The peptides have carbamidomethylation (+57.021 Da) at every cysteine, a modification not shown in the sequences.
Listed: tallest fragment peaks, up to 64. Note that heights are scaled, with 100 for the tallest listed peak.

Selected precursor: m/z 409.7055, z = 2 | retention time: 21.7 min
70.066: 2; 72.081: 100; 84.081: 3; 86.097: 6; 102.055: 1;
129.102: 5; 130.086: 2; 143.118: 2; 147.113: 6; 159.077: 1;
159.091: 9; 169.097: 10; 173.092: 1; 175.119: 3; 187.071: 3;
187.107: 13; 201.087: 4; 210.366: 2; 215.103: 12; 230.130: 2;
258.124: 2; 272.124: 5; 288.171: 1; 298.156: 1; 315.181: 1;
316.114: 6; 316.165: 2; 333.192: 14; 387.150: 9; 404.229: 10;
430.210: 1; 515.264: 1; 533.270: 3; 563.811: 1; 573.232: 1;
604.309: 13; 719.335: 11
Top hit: VDAEAWK
Confidence: high
Modifications: none
Monoisotopic mass: 817.3970 Da
Precursor mass error: -0.7 ppm
Explained intensity: 89%
Cleavages seen: 6 of 6
Stretches of unproven order: none
Marked peaks:
72.081  Imm-V
84.081  Imm-K-NH3
102.055  Imm-E
129.102  y1-H2O
130.086  y1-NH3
147.113  y1
159.077  int(DA-CO)
159.091  Imm-W
173.092  int(AE-CO)
187.071  int(DA)
187.107  a2
201.087  int(AE)
215.103  b2
230.130  int(AW-CO)
258.124  int(AW)
272.124  int(AEA)
315.181  y2-H2O
316.114  int(DAE)
316.165  y2-NH3
333.192  y2
387.150  int(DAEA)
404.229  y3
515.264  y4-H2O
533.270  y4
604.309  y5
719.335  y6

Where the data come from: The sample under study is from Ursus arctos arctos. Sample details: material: blood plasma (EDTA); extract: 50K MWCO filter permeate. Proteins were proteolysed with trypsin. The mass spectrometer used was Q Exactive HF, with HCD as the fragmentation method.